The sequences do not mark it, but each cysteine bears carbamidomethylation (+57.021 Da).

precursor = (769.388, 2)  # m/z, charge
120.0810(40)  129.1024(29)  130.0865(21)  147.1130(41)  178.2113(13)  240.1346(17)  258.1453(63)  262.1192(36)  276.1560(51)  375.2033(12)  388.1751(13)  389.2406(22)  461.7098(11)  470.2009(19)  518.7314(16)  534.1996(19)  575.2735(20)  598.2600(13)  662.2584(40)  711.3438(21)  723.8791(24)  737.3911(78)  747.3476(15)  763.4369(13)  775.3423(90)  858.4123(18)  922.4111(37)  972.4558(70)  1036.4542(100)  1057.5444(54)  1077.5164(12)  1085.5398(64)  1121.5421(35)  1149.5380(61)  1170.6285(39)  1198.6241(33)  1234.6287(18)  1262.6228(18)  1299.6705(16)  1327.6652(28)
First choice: M[+15.9949]RDDQIFNLIEK
Probability correct: 0.99
Modified residues: oxidation on M1
Theoretical neutral mass: 1536.7606 Da
Intensity explained: 87%
Peaks accounted for:
m/z 120.08: imm. F
m/z 129.10: y1-H2O
m/z 130.09: y1-NH3
m/z 147.11: y1
m/z 258.15: y2-H2O
m/z 262.12: internal FN
m/z 276.16: y2
m/z 375.20: internal IFN
m/z 388.18: b6²⁺
m/z 389.24: y3
m/z 461.71: b7²⁺
m/z 470.20: b4-CH4SO
m/z 518.73: b8²⁺
m/z 534.20: b4
m/z 575.27: b9²⁺
m/z 598.26: b5-CH4SO
m/z 662.26: b5
m/z 711.34: b6-CH4SO
m/z 737.39: p-CH4SO²⁺
m/z 747.35: a6
m/z 763.44: y6
m/z 775.34: b6
m/z 858.41: b7-CH4SO
m/z 922.41: b7
m/z 972.46: b8-CH4SO
m/z 1036.45: b8
m/z 1085.54: b9-CH4SO
m/z 1121.54: a9
m/z 1149.54: b9
m/z 1198.62: b10-CH4SO
m/z 1234.63: y10
m/z 1262.62: b10
m/z 1327.67: b11-CH4SO

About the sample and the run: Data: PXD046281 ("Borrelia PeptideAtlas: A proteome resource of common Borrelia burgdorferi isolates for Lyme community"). Sample source (organism): Borreliella burgdorferi. The sample: run type: fraction series; strain: B31-5A4; extract: total proteome, high pH reversed-phase fractionation; fraction: fraction 14.